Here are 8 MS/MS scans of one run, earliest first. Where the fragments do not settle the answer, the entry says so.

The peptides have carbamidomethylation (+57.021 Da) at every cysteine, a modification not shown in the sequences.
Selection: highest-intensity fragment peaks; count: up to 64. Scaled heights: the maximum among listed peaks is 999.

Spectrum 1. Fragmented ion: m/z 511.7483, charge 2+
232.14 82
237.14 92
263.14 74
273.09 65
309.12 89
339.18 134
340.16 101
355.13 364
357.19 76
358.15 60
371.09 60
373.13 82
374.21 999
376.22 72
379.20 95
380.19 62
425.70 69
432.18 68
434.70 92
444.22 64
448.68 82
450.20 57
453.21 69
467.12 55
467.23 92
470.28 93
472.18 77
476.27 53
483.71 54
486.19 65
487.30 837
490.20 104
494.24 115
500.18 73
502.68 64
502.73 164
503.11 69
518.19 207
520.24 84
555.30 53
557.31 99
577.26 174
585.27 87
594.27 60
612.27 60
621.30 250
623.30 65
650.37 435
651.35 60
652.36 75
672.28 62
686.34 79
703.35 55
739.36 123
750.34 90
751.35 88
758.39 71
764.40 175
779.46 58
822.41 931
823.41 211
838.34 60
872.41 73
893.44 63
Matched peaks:
374.21	y4
487.30	y5
650.37	y6
822.41	y8
893.44	y9
373.13	b4
357.19	y4-17
470.28	y5-17
355.13	b4-18
518.19	b5-18
Top candidate: EAGDYLGAAR
Probability correct: 99%
Close rivals: none

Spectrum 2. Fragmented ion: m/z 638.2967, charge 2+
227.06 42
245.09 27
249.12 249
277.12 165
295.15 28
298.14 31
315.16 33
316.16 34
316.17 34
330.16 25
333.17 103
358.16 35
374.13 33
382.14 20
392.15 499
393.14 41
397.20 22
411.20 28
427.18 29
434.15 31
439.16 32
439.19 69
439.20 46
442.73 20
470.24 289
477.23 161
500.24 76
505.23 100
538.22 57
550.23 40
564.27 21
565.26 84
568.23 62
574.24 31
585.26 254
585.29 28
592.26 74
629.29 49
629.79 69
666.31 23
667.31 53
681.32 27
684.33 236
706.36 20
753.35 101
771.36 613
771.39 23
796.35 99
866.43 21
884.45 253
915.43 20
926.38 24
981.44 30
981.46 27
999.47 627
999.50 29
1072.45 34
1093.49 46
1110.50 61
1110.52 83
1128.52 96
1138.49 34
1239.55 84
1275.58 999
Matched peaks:
333.17	y3
470.24	y4
585.26	y5
684.33	y6
771.36	y7
884.45	y8
442.73	y8^2
999.47	y9
500.24	y9^2
1128.52	y10
277.12	b2
392.15	b3
505.23	b4
592.26	b5
1072.45	b9
315.16	y3-18
316.16	y3-17
568.23	y5-17
666.31	y6-18
667.31	y6-17
753.35	y7-18
866.43	y8-18
981.46	y9-18
1110.50	y10-18
374.13	b3-18
574.24	b5-18
249.12	a2
477.23	a4
564.27	a5
629.29	precursor-18^2
629.79	precursor-17^2
1275.58	precursor
358.16	internal EDL
Top candidate: FEDLSVDHEGK
Probability correct: 99%
Close rivals: none

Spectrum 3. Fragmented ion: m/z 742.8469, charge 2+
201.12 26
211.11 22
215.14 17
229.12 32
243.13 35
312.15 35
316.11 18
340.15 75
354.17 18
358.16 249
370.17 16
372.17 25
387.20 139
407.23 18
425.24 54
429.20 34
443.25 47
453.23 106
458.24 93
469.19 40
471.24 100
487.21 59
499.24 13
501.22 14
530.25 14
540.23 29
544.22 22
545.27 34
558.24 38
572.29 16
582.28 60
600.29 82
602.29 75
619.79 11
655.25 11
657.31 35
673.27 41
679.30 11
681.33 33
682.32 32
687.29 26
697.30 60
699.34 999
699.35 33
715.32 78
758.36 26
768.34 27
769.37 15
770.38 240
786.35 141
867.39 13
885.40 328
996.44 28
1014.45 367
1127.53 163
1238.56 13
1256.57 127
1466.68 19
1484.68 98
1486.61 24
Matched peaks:
387.20	y3
458.24	y4
545.27	y5
602.29	y6
699.34	y7
770.38	y8
885.40	y9
1014.45	y10
1127.53	y11
1256.57	y12
229.12	b2
358.16	b3
471.24	b4
600.29	b5
715.32	b6
786.35	b7
370.17	y3-17
681.33	y7-18
682.32	y7-17
867.39	y9-18
996.44	y10-18
1238.56	y12-18
619.79	y12-18^2
211.11	b2-18
340.15	b3-18
453.23	b4-18
582.28	b5-18
697.30	b6-18
768.34	b7-18
201.12	a2
443.25	a4
572.29	a5
758.36	a7
1484.68	precursor
215.14	internal EI-28
243.13	internal EI
316.11	internal EDA
354.17	internal EIE-18
372.17	internal EIE
429.20	internal IEDA
487.21	internal EIED
Top candidate: EVEIEDAPGSAPDR
Probability correct: 99%
Close rivals: none

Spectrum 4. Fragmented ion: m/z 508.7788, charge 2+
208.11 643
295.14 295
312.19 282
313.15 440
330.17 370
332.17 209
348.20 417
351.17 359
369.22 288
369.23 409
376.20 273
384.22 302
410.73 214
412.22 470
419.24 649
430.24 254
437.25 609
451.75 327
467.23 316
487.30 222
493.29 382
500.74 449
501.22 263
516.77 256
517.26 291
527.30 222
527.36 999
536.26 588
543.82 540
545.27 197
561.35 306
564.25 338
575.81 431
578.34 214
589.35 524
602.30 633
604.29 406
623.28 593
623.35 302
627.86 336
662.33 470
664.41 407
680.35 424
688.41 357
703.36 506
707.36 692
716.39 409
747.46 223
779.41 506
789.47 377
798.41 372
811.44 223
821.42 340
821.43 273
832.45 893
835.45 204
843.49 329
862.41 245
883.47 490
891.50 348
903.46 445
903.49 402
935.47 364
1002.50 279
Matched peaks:
832.45	y8
903.46	y9
Top candidate: IAGGTDEILK
Probability correct: 60%
Close rivals: none

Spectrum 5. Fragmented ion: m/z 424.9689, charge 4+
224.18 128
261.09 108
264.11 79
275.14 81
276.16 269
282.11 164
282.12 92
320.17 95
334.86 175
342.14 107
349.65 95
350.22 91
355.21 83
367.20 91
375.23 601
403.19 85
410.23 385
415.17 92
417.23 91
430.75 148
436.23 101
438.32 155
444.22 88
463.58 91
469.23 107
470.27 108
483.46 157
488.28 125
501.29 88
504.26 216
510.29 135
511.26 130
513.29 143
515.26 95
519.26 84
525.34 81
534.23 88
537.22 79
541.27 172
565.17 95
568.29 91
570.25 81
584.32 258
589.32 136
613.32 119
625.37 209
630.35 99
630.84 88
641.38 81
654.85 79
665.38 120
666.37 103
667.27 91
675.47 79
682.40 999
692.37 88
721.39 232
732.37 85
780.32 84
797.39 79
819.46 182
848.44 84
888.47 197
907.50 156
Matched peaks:
276.16	y2
375.23	y3
625.37	y5
682.40	y6
819.46	y7
410.23	y7^2
510.29	y9^2
665.38	y6-17
888.47	y8-18
501.29	y9-18^2
282.12	internal SHG
350.22	internal LHV
Top candidate: AAMEQFLSHGLHVTR
Probability correct: 90%
Close rivals: none

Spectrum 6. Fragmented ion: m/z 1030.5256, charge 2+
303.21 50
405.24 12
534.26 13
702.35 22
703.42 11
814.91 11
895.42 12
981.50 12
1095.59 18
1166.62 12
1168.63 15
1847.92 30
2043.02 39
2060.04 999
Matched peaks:
303.21	y2
703.42	y6
1095.59	y10
1166.62	y11
1847.92	y17
2060.04	precursor
Top candidate: VLGYEANFAGTSFATLDKR
Probability correct: 90%
Close rivals: none

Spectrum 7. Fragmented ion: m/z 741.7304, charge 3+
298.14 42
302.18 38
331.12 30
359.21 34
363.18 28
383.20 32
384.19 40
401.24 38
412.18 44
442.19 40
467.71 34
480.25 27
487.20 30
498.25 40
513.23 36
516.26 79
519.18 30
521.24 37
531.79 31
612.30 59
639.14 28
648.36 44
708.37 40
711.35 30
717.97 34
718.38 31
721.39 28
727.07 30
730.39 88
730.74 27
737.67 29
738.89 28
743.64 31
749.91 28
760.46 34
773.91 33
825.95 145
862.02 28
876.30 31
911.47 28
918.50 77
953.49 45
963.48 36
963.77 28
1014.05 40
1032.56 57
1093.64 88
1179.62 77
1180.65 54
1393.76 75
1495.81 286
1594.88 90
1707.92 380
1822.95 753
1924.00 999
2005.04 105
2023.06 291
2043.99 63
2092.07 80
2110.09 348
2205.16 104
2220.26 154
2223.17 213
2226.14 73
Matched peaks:
760.46	y7
918.50	y9
1032.56	y10
1179.62	y11
1393.76	y13
825.95	y16^2
1707.92	y17
1822.95	y18
1924.00	y19
2023.06	y20
2110.09	y21
401.24	b4
516.26	b5
738.89	y14-18^2
953.49	y19-18^2
2005.04	y20-18
2092.07	y21-18
498.25	b5-18
612.30	b7-18
711.35	b8-18
2223.17	precursor
Top candidate: LSVTDGGVTTLFNGTGRPGVFK
Probability correct: 99%
Close rivals: none

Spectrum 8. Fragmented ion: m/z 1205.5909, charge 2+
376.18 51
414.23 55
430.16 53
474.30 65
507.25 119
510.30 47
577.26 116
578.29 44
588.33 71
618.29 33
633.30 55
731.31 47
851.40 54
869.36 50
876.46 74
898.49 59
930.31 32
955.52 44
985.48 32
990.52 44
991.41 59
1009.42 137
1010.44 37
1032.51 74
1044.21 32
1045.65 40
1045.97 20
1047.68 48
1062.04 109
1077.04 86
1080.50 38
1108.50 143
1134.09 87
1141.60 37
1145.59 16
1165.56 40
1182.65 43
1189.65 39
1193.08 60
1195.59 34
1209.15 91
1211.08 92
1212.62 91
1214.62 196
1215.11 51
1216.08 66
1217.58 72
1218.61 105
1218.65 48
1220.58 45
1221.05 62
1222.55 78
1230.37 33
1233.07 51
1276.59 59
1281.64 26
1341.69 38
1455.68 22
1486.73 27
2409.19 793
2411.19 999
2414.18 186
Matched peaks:
955.52	y9
376.18	b3
1009.42	b9
1108.50	b10
1455.68	b13
991.41	b9-18
1080.50	a10
Top candidate: LFDQEGDGFVLAYDPDISAPIK
Probability correct: 60%
Close rivals: none

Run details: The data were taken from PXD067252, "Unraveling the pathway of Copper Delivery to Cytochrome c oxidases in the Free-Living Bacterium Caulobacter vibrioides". Sample from Caulobacter vibrioides NA1000. Sample details: strain: NA1000; material: whole cells. Enzyme: trypsin. Data acquired on timsTOF Pro.